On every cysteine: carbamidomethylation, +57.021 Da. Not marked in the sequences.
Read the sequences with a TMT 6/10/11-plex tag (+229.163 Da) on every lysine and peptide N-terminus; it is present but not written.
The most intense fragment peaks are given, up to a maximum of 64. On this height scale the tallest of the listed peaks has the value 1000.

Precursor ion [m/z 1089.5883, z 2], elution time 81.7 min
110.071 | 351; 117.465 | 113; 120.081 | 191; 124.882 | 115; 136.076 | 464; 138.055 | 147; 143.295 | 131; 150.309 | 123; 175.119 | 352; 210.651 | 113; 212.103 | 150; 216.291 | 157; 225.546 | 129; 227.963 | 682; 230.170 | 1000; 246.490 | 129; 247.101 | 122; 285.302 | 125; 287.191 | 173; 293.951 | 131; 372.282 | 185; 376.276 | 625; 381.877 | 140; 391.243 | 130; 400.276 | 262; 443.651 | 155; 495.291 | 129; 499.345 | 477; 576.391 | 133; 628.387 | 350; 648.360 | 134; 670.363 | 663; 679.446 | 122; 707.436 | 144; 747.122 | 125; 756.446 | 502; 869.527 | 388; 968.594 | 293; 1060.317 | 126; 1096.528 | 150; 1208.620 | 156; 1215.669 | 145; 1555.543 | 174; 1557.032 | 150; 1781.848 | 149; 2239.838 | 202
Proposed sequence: GLVEQLVNNCDMSIK
How sure: confident
Other candidates: none
Chemical formula: C87[13C]8H162N22[15N]2O29S2
Monoisotopic mass: 2177.1590 Da
Share of listed intensity explained: 42%
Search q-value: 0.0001
Protein: Replication factor C subunit 3 (RfC38, Q7KLW6)
Location: 333-347
Protein's organism: Drosophila melanogaster
Ions assigned:
tag ion	230.17
b(1)	287.19
a(2)	372.28
y(1)	376.28
b(2)	400.28
b(3)	499.35
y(3)	576.39
b(4)	628.39
y(4)	707.44
b(5)	756.45
b(6)	869.53
b(7)	968.59
y(7)	1096.53

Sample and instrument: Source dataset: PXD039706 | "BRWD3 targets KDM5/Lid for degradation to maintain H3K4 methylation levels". This sample is of Drosophila melanogaster origin. Conditions of this sample: material: embryos; time: 18-24 h after egg laying; extract: anti-HA immunoprecipitation; mixed conditions: BRWD3-HA IP and Oregon-R control IP, 3 replicates each. The digesting enzyme was trypsin. How were the spectra acquired? On Orbitrap Fusion, using HCD.